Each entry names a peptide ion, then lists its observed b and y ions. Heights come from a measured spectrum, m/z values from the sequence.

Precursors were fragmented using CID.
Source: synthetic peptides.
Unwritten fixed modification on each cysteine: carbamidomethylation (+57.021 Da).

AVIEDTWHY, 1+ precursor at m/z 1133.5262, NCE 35
319.140 4 y2
413.239 1 b4
505.219 12 y3
528.266 4 b5
606.267 15 y4
629.314 14 b6
721.294 18 y5
815.393 20 b7
850.337 10 y6
952.452 100 b8
963.421 14 y7
1062.489 1 y8

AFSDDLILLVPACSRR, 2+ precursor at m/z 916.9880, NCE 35
306.145 1 b3
331.220 1 y2
418.252 1 y3
421.172 1 b4
479.766 2 y8 2+
536.199 8 b5
536.308 8 y9 2+
578.283 1 y4
592.850 5 y10 2+
649.283 100 b6
649.320 100 y5
649.392 100 y11 2+
706.906 79 y12 2+
746.373 20 y6
762.367 6 b7
764.419 5 y13 2+
807.935 3 y14 2+
845.441 7 y7
875.451 7 b8
881.469 3 y15 2+
958.525 5 y8
988.535 4 b9
1071.609 5 y9
1087.603 2 b10
1184.656 2 b11
1184.693 2 y10
1255.693 1 b12
1297.777 1 y11
1412.804 1 y12
1415.724 1 b13
1502.756 1 b14
1614.863 1 y14
1658.857 5 b15

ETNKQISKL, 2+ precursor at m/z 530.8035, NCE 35
231.098 2 b2
260.197 19 y2
301.151 2 b5 2+
347.229 39 y3
401.209 6 b7 2+
415.758 17 y7 2+
460.313 21 y4
465.256 100 b8 2+
466.282 43 y8 2+
473.235 7 b4
588.372 16 y5
601.294 6 b5
714.378 25 b6
716.466 8 y6
801.410 27 b7
830.509 15 y7
929.505 2 b8
931.557 15 y8